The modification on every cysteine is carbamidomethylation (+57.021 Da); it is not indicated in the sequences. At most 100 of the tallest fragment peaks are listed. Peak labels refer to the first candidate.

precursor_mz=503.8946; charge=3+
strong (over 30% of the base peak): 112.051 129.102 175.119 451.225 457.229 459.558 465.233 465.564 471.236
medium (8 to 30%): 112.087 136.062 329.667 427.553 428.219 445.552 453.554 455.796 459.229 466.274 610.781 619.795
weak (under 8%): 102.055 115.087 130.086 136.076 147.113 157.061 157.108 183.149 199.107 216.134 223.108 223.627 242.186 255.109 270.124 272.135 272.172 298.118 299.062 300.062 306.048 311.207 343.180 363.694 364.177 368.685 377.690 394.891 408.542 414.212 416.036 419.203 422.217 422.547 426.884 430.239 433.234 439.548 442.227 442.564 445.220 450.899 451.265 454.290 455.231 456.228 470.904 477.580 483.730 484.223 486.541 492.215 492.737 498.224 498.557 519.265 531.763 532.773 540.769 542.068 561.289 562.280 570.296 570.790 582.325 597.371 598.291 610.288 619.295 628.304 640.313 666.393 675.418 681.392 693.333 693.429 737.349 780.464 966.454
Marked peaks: 102.055 = a1, 112.087 = imm(R-NH3), 157.108 = y1-H2O, 175.119 = y1, 223.627 = y3^2, 272.135 = y2-H2O, 298.118 = b2-H2O, 329.667 = y5^2, 343.180 = b5^2, 364.177 = y6-H3PO4^2, 377.690 = b6-H3PO4^2, 442.227 = y7-H3PO4^2, 471.236 = precursor-H3PO4^3, 483.730 = b8-H3PO4^2, 484.223 = internal PDRD, 498.224 = precursor-NH3^3, 498.557 = precursor-NH3^3 13C, 619.295 = b10-H3PO4^2, 619.795 = b10-H3PO4^2 13C, 640.313 = y5-H2O, 966.454 = b8-H3PO4
Interpretation: EWGRRS[+79.9663]PDRDR
Match probability: 99%
Other possibilities: none found
Chemical formula: C58H93N24O22P
Theoretical neutral mass: 1508.6634 Da
Precursor error: -0.9 ppm
Explained intensity: 23%
Source protein: SR-related and CTD-associated factor 4 (SCAF4, O95104)
Taxon: Homo sapiens
Precursor neutral mass: 1508.662 Da

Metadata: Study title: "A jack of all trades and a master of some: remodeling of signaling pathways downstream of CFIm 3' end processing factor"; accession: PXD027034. The sample is from Homo sapiens. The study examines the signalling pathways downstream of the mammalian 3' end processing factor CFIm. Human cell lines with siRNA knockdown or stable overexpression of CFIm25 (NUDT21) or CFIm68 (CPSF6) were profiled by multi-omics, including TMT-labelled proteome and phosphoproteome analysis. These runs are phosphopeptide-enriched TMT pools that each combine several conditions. Conditions of this sample: material: cultured cells (cell line). Instrument used: Q Exactive HF.